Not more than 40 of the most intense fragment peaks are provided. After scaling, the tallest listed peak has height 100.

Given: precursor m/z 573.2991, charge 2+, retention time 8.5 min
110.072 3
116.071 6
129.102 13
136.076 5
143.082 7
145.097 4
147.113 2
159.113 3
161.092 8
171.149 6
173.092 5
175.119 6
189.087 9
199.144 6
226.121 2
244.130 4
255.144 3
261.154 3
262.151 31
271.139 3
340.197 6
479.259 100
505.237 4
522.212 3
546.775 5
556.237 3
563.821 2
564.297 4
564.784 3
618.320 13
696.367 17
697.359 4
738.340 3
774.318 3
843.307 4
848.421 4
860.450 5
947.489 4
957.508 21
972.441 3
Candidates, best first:
1) STPK(+114.04)LQDSR | firm, 99%
Chemical formula: C46H80N16O18; Theoretical neutral mass: 1144.5836 Da; Share of listed intensity explained: 65%; Bonds covered: 5 of 8; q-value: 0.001; Observed mass: 1144.584 Da; Order not shown by the fragments: S1-T2, P3-K4, Q6-D7
Labelled peaks: y1 at 175.119; y2 at 262.151; y4 at 505.237; y5 at 618.320; y7 at 957.508; y7 2+ at 479.259; b2 at 189.087; a2 at 161.092; parent-H2O 2+ at 564.297; parent-NH3 2+ at 564.784; int. PK(+114.04) at 340.197; int. PK(+114.04)LQD at 696.367

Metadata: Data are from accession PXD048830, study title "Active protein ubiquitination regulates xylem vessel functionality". Sample from Arabidopsis thaliana. Cleavage enzyme: trypsin. MS2 spectra: HCD, acquired on Q Exactive Plus.